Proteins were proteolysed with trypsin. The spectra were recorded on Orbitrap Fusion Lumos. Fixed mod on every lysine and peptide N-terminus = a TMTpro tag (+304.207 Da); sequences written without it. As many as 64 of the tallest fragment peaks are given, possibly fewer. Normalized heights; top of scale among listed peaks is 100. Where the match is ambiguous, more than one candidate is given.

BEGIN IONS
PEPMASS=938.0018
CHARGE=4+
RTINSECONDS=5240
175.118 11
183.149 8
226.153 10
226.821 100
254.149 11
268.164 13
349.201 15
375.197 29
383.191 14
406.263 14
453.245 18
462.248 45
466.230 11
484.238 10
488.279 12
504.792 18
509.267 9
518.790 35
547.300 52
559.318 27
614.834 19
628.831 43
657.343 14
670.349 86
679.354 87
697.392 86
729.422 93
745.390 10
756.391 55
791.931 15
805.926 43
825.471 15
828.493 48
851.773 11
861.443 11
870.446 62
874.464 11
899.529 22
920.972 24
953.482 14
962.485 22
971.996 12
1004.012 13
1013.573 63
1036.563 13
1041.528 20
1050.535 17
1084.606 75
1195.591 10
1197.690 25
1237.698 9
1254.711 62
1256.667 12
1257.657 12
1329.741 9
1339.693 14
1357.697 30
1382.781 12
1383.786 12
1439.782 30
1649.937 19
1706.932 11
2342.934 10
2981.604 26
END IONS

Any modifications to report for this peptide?
None.

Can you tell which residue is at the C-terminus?
Arginine, i.e. R.

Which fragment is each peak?
y7 = 729.42 | b10++ = 679.35 | b10-H2O++ = 670.35 | b4 = 697.39 | y11 = 1084.61 | y10 = 1013.57 | y13 = 1254.71 | b14++ = 870.45 | b12++ = 756.39 | b8++ = 547.30 | y8 = 828.49 | b6++ = 462.25 | b9++ = 628.83 | b13++ = 805.93 | b7++ = 518.79 | b10 = 1357.70 | y15 = 1439.78 | y3 = 375.20 | y5 = 559.32 | y12 = 1197.69 | b15++ = 920.97 | b16-H2O++ = 962.49 | y9 = 899.53 | b18-H2O++ = 1041.53 | y17 = 1649.94 | b6-H2O++ = 453.25 | b18++ = 1050.54 | b4++ = 349.20 | y17++ = 825.47 | b1 = 406.26 | b10-H2O = 1339.69 | PGVE internal = 383.19 | b7 = 1036.56 | GPL internal = 268.16 | b9 = 1256.67 | y14 iso1 = 1383.79 | y4 = 488.28 | y14 = 1382.78 | y1 = 175.12 | y18 = 1706.93 | PGV internal = 254.15 | b14-H2O++ = 861.44 | PGVET internal = 484.24 | y13-NH3 = 1237.70

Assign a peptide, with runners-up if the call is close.
  TPGHPEIGYTPGVETTTGPLGQGLANAVGLAIAER - 99%